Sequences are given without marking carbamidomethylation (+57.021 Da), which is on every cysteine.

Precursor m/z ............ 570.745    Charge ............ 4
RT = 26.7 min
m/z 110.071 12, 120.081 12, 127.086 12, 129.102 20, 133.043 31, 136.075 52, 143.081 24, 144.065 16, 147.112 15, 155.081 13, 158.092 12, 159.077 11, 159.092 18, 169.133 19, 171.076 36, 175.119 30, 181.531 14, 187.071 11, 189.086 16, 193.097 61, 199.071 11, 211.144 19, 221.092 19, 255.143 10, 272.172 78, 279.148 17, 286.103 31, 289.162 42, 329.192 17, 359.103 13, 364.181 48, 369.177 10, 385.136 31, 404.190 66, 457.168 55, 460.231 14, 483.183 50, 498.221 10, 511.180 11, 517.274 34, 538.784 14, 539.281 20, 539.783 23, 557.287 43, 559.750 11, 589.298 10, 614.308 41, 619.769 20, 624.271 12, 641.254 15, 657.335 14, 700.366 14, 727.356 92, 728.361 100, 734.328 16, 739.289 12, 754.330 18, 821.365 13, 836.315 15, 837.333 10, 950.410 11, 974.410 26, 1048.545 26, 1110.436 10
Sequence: GYIGTHCGQPVCESGCLN(+0.98)GGR
Probability: 0.99
Monoisotopic mass: 2278.9518 Da | Explained intensity: 27% | Cleavages seen: 10 of 20 | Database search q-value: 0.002 | Stretches of unproven order: G1-Y2, I3-Q9, P10-V11, G15-C16
Marked peaks: imm H = 110.071, imm C(cam) = 133.043, imm Y = 136.075, y1-NH3 = 158.092, y1 = 175.119, a2 = 193.097, b2 = 221.092, y3 = 289.162, y4 = 404.190, y5 = 517.274, y7 = 734.328, y8 = 821.365, y9 = 950.410, b9 = 974.410, y10 = 1110.436

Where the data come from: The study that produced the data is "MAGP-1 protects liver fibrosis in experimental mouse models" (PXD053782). Taxon: Mus musculus. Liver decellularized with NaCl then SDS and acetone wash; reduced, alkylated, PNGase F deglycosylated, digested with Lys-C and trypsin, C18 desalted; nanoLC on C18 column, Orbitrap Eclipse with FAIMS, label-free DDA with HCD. Recorded for this sample: material: liver extracellular matrix scaffold; genotype: wild type (Mfap2+/+ littermate); treatment: carbon tetrachloride (CCl4) injection; time: 8 weeks of CCl4; extract: decellularized insoluble matrix, in-solution digest. The peptides come from proteins digested with trypsin. Fragment ions were generated by HCD.